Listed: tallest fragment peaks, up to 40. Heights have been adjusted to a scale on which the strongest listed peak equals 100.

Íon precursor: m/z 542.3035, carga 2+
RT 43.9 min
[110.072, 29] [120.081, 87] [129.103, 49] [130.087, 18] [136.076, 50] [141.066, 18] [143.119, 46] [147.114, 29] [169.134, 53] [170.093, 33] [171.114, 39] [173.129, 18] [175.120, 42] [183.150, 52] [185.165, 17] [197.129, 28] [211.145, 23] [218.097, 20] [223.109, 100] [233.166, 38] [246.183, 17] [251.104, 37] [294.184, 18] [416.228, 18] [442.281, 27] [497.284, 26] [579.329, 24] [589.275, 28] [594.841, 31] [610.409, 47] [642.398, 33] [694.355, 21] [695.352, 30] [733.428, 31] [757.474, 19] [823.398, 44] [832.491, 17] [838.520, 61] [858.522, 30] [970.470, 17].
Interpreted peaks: [(175.120, "y1 +R"), (416.228, "y4 +GPS"), (642.398, "y6 +LL"), (838.520, "y8 +PV"), (218.097, "a2")]
Potential peptides:
#1 NMPVLLGPSR (0.90)
Theoretical neutral mass: 1082.5906 Da | Error: +1.7 ppm | Bonds covered: 4 of 9 | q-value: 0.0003 | Protein match: Folic acid synthesis protein FOL1 (FOL1, P53848) | Position in protein: 757-766 | Taxon: Saccharomyces cerevisiae | Neutral mass: 1082.592 Da

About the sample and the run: In terms of species, the sample is from Saccharomyces cerevisiae. The study screens AMPylated (and phosphorylated) proteins in yeast mitochondria from wild-type cells and cells lacking the SelO-family AMPylase Fmp40. Percoll-purified mitochondria from both strains were analysed label-free, alongside Trx3-myc pull-downs from both backgrounds. A role for Atp16 serine 29 modification in ATP synthase coupling was then tested with point mutants. Experimental condition: material: mitochondria; genotype: fmp40 deletion; method: Orbitrap Exploris 480, DDA positive mode. Protease for the digest: trypsin. Spectra were acquired by HCD fragmentation.